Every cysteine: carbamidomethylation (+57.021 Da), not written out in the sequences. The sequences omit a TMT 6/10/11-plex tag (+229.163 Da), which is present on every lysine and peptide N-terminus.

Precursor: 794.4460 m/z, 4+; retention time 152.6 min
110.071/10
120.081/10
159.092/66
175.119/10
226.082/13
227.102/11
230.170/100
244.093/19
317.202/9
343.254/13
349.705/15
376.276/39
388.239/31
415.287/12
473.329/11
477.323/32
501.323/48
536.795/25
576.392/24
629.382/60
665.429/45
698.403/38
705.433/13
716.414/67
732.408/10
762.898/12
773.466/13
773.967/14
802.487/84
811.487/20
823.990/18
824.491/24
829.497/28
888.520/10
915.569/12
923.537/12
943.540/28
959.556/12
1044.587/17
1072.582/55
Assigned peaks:
whole tag 230.170
y5 802.487
b5 716.414
immonium W 159.092
b4 629.382
b8 1072.582
b3 501.323
y8++ 665.429
y1 376.276
b5-H2O 698.403
y2 477.323
b2 388.239
b6 829.497
b7 943.540
y3 576.392
y11++ isotope 824.491
b6-H2O 811.487
internal NE 244.093
y11++ 823.990
a8 1044.587
y10++ isotope 773.967
y10++ 773.466
internal NE-H2O 226.082
y4 705.433
y13++ 923.537
y6 915.569
internal GK 415.287
a3 473.329
internal PE 227.102
b1 317.202
Candidate peptides:
- SALQSINEWAAQTTDGKLPEVTK | confident, 99%
Backbone bonds with an ion: 18 of 22; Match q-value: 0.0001; Residues the ladder does not order: W9-A10, A11-Q12, T14-D15, G16-K17

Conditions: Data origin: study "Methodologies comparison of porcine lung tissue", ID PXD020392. Origin (species): Sus scrofa domesticus. Experimental condition: material: lung tissue; tmt mix: control and hydrogen sulfide inhalation lung samples; fraction: fraction 4. The protease here was trypsin. MS instrument: Orbitrap Fusion Lumos | fragmentation: HCD.